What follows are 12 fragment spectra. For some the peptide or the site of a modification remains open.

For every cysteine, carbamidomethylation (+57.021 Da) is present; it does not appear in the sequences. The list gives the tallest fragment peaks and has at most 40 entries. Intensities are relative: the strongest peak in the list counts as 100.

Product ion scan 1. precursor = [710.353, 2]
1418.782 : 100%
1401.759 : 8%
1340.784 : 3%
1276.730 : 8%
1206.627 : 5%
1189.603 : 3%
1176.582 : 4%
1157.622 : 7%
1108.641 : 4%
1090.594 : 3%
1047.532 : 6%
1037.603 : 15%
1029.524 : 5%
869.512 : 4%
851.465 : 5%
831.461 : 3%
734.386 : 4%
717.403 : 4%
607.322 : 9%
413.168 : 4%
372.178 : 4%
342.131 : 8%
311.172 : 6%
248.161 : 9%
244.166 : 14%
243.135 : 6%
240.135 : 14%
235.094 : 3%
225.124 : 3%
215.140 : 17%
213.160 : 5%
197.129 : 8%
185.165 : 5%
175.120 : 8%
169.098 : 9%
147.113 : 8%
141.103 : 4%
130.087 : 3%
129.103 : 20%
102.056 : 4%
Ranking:
- MMKEDISNNIPK [very likely, 90%]
Mods: none
Elemental formula: C59H102N16O20S2
Order not fixed by the main ion series: E4-I10
Interpreted peaks: 102.056 [Imm-E], 129.103 [y1-H2O], 130.087 [y1-NH3], 147.113 [y1], 235.094 [a2], 244.166 [y2], 1029.524 [y9], 1157.622 [y10]
Probably co-isolated: EIESEEQNLVTK, 2+, precursor 709.85. Ions: 243.135 [b2], 248.161 [y2], 372.178 [b3], 831.461 [y7], 1047.532 [y9], 1176.582 [y10]

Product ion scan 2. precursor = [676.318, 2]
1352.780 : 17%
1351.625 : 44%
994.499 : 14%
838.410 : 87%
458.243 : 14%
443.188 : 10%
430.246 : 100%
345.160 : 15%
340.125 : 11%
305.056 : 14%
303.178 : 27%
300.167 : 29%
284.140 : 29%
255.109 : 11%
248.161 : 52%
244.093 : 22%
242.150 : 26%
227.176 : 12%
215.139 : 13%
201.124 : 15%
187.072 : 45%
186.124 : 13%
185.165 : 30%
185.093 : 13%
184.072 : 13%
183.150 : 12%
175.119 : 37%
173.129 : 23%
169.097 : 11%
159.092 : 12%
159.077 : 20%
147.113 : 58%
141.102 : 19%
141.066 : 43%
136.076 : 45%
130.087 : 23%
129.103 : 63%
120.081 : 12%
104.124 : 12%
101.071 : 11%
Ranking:
- ADGGGGVYSGTPWK [very likely, 90%]
Mods: none
Elemental formula: C60H86N16O20
Order not fixed by the main ion series: A1-D2, G6-V7, Y8-T11, P12-W13
Interpreted peaks: 129.103 [y1-H2O], 130.087 [y1-NH3], 136.076 [Imm-Y], 147.113 [y1], 159.077 [a2], 159.092 [Imm-W], 187.072 [b2], 244.093 [b3], 284.140 [PW internal], 340.125 [b5-H2O], 430.246 [y3], 838.410 [y7], 994.499 [y9], 1351.625 [parent]

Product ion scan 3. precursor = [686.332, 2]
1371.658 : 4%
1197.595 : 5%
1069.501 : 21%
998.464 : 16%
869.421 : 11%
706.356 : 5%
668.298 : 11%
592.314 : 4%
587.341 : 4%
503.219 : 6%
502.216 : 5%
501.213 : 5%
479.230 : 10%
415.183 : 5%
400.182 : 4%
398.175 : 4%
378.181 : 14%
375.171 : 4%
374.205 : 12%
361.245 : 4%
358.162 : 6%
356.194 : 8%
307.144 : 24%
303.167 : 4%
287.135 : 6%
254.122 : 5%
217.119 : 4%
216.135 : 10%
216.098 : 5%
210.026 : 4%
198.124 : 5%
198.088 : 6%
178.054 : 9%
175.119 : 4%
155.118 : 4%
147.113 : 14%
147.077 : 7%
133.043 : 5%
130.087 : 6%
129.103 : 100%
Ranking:
- SSKAEYNLTACK [near certain, 99%]
Mods: only the fixed ones
Elemental formula: C57H94N16O21S
Order not fixed by the main ion series: none
Interpreted peaks: 129.103 [y1-H2O], 130.087 [y1-NH3], 133.043 [Imm-C(cam)], 147.077 [a2], 147.113 [y1], 198.124 [SK-H2O internal], 216.135 [SK internal], 303.167 [b3], 307.144 [y2], 356.194 [b4-H2O], 374.205 [b4], 378.181 [y3], 479.230 [y4], 592.314 [y5], 706.356 [y6], 869.421 [y7], 998.464 [y8], 1069.501 [y9], 1197.595 [y10], 1371.658 [parent]

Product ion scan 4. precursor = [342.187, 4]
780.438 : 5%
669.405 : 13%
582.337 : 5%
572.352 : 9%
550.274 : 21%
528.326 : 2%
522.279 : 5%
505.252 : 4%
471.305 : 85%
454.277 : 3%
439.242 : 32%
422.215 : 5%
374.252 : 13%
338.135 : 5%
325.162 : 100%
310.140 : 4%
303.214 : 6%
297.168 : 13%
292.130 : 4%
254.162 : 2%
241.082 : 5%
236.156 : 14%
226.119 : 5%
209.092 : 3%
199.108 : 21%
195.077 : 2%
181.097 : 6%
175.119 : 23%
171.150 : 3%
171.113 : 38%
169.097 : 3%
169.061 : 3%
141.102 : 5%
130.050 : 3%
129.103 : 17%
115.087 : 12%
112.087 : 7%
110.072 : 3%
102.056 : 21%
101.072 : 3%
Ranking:
- EGRPQEPTPAKR [near certain, 99%]
Mods: none
Elemental formula: C57H96N20O19
Order not fixed by the main ion series: E1-E6
Interpreted peaks: 101.072 [Imm-Q], 102.056 [a1], 112.087 [Imm-R-NH3], 141.102 [PA-CO internal], 169.061 [b2-H2O], 169.097 [PA internal], 171.113 [PT-CO internal], 175.119 [y1], 181.097 [PT-H2O internal], 199.108 [PT internal], 226.119 [PQ internal], 236.156 [y4++], 254.162 [RP internal], 303.214 [y2], 325.162 [b3-H2O], 374.252 [y3], 422.215 [b4-H2O], 439.242 [GRPQ internal], 454.277 [y4-NH3], 471.305 [y4], 550.274 [b5-H2O], 572.352 [y5], 669.405 [y6], 780.438 [y7-H2O]

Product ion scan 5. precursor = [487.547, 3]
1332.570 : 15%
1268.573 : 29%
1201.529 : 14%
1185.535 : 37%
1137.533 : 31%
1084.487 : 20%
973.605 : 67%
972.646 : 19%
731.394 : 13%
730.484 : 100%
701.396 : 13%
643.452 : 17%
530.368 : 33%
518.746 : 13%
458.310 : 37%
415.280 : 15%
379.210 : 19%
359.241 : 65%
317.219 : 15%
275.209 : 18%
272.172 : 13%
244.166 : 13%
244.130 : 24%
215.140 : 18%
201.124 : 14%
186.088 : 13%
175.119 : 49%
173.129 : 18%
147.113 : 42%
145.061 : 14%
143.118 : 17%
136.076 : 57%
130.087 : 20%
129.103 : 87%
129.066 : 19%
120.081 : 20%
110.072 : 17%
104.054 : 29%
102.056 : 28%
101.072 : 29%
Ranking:
- GAM(+15.99)TSSMERDFGR [very likely, 85%]
- GAMTSSM(+15.99)ERDFGR [long shot, 5%]
Positional isomers that this scan does not fully resolve.
Mods: oxidation on M3
Elemental formula: C57H93N19O22S2
Order not fixed by the main ion series: G1-A2, S5-D10, F11-G12
Interpreted peaks, assuming the first: 101.072 [a2], 102.056 [Imm-E], 104.054 [Imm-M], 120.081 [Imm-F], 129.066 [b2], 175.119 [y1], 379.210 [y3], 1084.487 [y9], 1185.535 [y10], 1268.573 [y11-CH4SO], 1332.570 [y11]

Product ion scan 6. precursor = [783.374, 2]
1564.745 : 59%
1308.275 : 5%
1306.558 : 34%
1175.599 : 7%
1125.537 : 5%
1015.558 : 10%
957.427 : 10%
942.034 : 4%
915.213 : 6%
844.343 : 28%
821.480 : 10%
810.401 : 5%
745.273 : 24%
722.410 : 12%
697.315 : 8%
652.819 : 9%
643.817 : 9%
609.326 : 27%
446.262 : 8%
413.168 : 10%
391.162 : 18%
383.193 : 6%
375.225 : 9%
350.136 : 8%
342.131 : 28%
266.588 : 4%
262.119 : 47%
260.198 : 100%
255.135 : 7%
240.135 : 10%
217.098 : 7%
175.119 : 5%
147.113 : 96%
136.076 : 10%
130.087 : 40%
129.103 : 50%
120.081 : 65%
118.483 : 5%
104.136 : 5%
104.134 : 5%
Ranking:
- FNECGHVLYADIK [near certain, 99%]
Mods: only the fixed ones
Elemental formula: C70H104N18O21S
Order not fixed by the main ion series: F1-N2, G5-H6
Interpreted peaks: 120.081 [Imm-F], 129.103 [y1-H2O], 130.087 [y1-NH3], 136.076 [Imm-Y], 147.113 [y1], 260.198 [y2], 262.119 [b2], 350.136 [YAD internal], 375.225 [y3], 391.162 [b3], 446.262 [y4], 609.326 [y5], 643.817 [y11-H2O++], 652.819 [y11++], 722.410 [y6], 745.273 [b6], 821.480 [y7], 844.343 [b7], 957.427 [b8], 1015.558 [y9], 1175.599 [y10], 1306.558 [b11]

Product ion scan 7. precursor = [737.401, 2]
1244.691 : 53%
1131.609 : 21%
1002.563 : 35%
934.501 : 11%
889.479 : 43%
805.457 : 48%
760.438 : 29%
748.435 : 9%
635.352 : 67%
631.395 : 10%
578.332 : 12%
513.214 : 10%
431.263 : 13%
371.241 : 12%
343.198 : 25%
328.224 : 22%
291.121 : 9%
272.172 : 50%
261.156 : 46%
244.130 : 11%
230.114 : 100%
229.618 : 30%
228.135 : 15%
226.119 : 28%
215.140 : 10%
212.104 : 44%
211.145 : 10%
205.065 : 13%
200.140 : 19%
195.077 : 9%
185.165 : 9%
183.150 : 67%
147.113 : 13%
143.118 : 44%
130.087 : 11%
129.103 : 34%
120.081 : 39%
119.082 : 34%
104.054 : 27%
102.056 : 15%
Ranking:
- TQLELEEFLVPR [near certain, 99%]
Mods: none
Elemental formula: C67H108N16O21
Order not fixed by the main ion series: T1-Q2, F8-L9, P11-R12
Interpreted peaks: 102.056 [Imm-E], 120.081 [Imm-F], 212.104 [b2-H2O], 230.114 [b2], 272.172 [y2], 343.198 [b3], 371.241 [y3], 631.395 [y5], 760.438 [y6], 889.479 [y7], 1002.563 [y8], 1131.609 [y9], 1244.691 [y10]

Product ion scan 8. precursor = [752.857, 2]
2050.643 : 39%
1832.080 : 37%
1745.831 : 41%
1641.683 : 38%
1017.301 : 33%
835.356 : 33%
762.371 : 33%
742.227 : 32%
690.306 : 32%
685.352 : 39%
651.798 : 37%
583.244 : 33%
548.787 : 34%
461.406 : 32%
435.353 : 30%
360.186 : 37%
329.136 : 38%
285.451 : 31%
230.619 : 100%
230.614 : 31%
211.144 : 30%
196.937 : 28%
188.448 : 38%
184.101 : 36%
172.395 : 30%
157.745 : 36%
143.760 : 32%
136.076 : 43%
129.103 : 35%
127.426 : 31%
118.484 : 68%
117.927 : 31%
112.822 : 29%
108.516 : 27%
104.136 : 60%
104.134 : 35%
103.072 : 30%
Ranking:
- KLEPCDSNEEKR [toss-up, 60%]
Interpreted peaks: 762.371 [y6]

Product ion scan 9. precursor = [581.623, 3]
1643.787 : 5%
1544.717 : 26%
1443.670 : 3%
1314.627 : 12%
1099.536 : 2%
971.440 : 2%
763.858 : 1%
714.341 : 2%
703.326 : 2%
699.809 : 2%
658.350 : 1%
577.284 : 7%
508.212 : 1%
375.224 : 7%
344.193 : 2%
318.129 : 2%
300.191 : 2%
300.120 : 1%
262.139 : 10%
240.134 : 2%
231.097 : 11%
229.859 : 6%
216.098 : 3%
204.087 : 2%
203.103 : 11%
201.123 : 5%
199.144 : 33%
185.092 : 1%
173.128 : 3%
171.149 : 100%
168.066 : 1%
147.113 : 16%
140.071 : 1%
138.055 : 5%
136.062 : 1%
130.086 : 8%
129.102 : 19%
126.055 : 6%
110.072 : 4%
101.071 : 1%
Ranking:
- VVTESQKEQHSDLDK [near certain, 99%]
Mods: none
Elemental formula: C72H119N21O29
Order not fixed by the main ion series: S5-Q6, E8-Q9, S11-D12
Interpreted peaks: 101.071 [Imm-Q], 110.072 [Imm-H], 129.102 [y1-H2O], 130.086 [y1-NH3], 147.113 [y1], 171.149 [a2], 173.128 [VT-CO internal], 199.144 [b2], 201.123 [VT internal], 203.103 [TE-CO internal], 216.098 [SQ internal], 231.097 [TE internal], 262.139 [y2], 300.120 [TES-H2O internal], 300.191 [b3], 318.129 [TES internal], 344.193 [SQK internal], 375.224 [y3], 577.284 [y5], 714.341 [y6], 763.858 [y13-H2O++], 971.440 [y8], 1099.536 [y9], 1314.627 [y11], 1443.670 [y12], 1544.717 [y13], 1643.787 [y14]

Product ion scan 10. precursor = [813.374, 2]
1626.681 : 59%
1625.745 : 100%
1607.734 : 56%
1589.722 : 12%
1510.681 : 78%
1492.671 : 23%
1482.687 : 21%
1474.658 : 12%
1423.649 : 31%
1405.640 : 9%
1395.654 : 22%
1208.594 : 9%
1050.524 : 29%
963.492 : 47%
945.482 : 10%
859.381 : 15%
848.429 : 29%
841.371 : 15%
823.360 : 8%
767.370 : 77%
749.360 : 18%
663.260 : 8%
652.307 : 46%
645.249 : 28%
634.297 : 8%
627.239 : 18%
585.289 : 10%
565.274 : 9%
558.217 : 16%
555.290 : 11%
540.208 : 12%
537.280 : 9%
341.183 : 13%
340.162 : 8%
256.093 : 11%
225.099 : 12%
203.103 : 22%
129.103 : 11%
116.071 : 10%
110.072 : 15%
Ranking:
- GSEGSGTSPVPDKSHSP [near certain, 99%]
Mods: none
Elemental formula: C66H104N20O28
Order not fixed by the main ion series: G1-S5, G6-T7, P9-V10, P11-D12, K13-S14
Interpreted peaks: 110.072 [Imm-H], 116.071 [y1], 203.103 [y2], 225.099 [SH internal], 256.093 [b3-H2O], 340.162 [y3], 341.183 [PDK internal], 537.280 [y5-H2O], 555.290 [y5], 558.217 [b7-H2O], 565.274 [PDKSH internal], 645.249 [b8-H2O], 652.307 [y6-H2O], 663.260 [b8], 749.360 [y7-H2O], 767.370 [y7], 841.371 [b10-H2O], 848.429 [y8-H2O], 859.381 [b10], 945.482 [y9-H2O], 963.492 [y9], 1050.524 [y10], 1208.594 [y12], 1395.654 [a15], 1405.640 [b15-H2O], 1423.649 [b15], 1482.687 [a16], 1492.671 [b16-H2O], 1510.681 [b16], 1625.745 [parent]

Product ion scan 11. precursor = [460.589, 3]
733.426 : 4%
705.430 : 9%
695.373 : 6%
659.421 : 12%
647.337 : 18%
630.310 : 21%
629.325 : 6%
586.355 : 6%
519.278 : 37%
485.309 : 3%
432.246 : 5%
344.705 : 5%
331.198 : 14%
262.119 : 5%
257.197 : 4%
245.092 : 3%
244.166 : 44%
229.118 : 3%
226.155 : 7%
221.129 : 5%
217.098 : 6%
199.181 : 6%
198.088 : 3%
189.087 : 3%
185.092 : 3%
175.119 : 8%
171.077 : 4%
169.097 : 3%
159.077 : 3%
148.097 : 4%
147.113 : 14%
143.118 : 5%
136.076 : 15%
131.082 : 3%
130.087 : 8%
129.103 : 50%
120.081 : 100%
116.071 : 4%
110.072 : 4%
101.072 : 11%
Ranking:
- KKLDTFQSTSPK [near certain, 99%]
Mods: none
Elemental formula: C61H102N16O20
Order not fixed by the main ion series: L3-D4
Interpreted peaks: 101.072 [Imm-Q], 120.081 [Imm-F], 129.103 [b2++], 130.087 [y1-NH3], 147.113 [y1], 171.077 [ST-H2O internal], 185.092 [SP internal], 189.087 [ST internal], 226.155 [y2-H2O], 229.118 [LD internal], 244.166 [y2], 257.197 [b2], 331.198 [y3], 432.246 [y4], 485.309 [b4], 519.278 [y5], 586.355 [b5], 629.325 [y6-H2O], 630.310 [y6-NH3], 647.337 [y6], 705.430 [a6], 733.426 [b6]

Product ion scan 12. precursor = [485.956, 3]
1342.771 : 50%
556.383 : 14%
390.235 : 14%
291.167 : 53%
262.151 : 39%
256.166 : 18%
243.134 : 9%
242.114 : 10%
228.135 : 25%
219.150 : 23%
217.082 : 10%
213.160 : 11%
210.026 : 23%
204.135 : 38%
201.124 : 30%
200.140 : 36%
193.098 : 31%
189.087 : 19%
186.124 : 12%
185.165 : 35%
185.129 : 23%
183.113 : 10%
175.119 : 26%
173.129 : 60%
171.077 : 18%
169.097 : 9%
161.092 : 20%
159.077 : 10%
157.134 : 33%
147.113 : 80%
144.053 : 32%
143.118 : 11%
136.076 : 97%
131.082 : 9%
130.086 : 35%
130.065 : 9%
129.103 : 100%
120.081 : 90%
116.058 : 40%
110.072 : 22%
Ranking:
- LSEIRGPVTIVSGK [very likely, 90%]
Mods: none
Elemental formula: C64H114N18O20
Order not fixed by the main ion series: E3-I10
Interpreted peaks: 129.103 [y1-H2O], 130.086 [y1-NH3], 147.113 [y1], 173.129 [a2], 183.113 [b2-H2O], 186.124 [y2-H2O], 201.124 [b2], 204.135 [y2], 291.167 [y3], 390.235 [y4], 1342.771 [y13]

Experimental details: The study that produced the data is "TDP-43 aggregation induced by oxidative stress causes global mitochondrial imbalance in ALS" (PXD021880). Sample from Mus musculus. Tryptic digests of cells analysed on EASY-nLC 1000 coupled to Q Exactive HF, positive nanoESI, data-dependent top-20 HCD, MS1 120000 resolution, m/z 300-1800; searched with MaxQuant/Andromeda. Protein digestion was performed with trypsin. The peptides were measured on Q Exactive HF. Fragments with a clear isotope pattern were recalculated as singly charged ions.